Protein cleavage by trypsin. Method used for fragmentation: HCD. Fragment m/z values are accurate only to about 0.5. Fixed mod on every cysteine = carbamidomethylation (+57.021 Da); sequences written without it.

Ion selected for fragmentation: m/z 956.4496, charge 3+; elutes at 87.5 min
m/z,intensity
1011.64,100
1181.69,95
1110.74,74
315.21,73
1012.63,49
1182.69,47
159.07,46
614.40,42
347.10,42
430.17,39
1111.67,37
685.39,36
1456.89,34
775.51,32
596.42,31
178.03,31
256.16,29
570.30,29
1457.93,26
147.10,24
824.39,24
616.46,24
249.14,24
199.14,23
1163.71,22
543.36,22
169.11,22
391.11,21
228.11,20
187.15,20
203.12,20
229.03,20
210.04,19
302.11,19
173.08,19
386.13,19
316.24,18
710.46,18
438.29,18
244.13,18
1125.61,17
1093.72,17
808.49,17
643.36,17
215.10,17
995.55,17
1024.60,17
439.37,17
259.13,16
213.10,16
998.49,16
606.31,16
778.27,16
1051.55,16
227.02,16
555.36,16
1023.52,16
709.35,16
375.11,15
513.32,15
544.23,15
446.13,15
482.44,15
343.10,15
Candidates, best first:
- VRLLNNWDVCADMVGTFTDTEDPAK (0.99)
Molecular formula: C123H191N33O42S2 | Calculated mass: 2866.3266 Da | Error: +0.1 ppm | Bond coverage: 13 of 24 | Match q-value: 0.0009 | Observed mass: 2866.327 Da
Peak labels: y1 = 147.10 | immonium W = 159.07 | a2 = 228.11 | b2 = 256.16 | y3 = 315.21 | y4 = 430.17 | b4 = 482.44 | b5 = 596.42 | y6-NH3 = 643.36 | b6 = 710.46 | y7 = 775.51 | b8 = 1011.64 | b8 isotope = 1012.63 | y9 = 1023.52 | b9-NH3 = 1093.72 | b9 = 1110.74 | b9 isotope = 1111.67 | y11 = 1181.69 | y11 isotope = 1182.69 | b12 = 1456.89 | b12 isotope = 1457.93